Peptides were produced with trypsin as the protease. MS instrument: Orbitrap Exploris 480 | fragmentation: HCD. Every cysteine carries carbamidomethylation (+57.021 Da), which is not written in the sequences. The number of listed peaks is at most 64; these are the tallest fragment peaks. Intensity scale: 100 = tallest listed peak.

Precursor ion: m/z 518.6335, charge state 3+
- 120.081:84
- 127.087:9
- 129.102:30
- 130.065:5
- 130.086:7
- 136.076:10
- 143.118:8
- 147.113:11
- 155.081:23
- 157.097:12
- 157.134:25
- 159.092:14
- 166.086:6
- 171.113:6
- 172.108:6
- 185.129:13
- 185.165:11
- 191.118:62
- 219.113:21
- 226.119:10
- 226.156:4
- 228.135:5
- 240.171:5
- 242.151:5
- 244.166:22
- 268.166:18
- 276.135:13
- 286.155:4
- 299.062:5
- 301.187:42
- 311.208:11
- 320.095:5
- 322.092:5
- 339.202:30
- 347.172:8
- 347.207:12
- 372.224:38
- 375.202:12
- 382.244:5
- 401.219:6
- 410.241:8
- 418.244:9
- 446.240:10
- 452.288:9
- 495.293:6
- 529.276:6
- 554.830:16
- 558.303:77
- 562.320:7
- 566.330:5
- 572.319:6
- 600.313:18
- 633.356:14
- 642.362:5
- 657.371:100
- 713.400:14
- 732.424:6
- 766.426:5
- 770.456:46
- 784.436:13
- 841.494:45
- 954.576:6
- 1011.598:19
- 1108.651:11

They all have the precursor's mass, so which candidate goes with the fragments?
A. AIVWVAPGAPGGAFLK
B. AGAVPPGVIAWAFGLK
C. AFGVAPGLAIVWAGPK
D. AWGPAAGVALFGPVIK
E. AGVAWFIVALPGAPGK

C; AFGVAPGLAIVWAGPK.

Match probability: 99%
Assignments: imm(F) (120.08), internal PG-CO (127.09), y1-H2O (129.10), y1-NH3 (130.09), internal VA-CO (143.12), y1 (147.11), internal PG (155.08), internal GV (157.10), internal LA-CO (157.13), imm(W) (159.09), internal VA (171.11), internal LA (185.13), a2 (191.12), b2 (219.11), internal APG (226.12), y2-H2O (226.16), internal GVA (228.14), internal GLA (242.15), y2 (244.17), internal VAP (268.17), b3 (276.14), internal VW (286.16), y3 (301.19), internal APGL (339.20), a4 (347.21), y4 (372.22), b4 (375.20), a5 (418.24), b5 (446.24), internal PGLAI (452.29), y11^2+ (554.83), y5 (558.30), a7 (572.32), b7 (600.31), y6 (657.37), b8 (713.40), b9-H2O (766.43), y7 (770.46), b9 (784.44), y8 (841.49), y9 (954.58), y10 (1011.60), y11 (1108.65)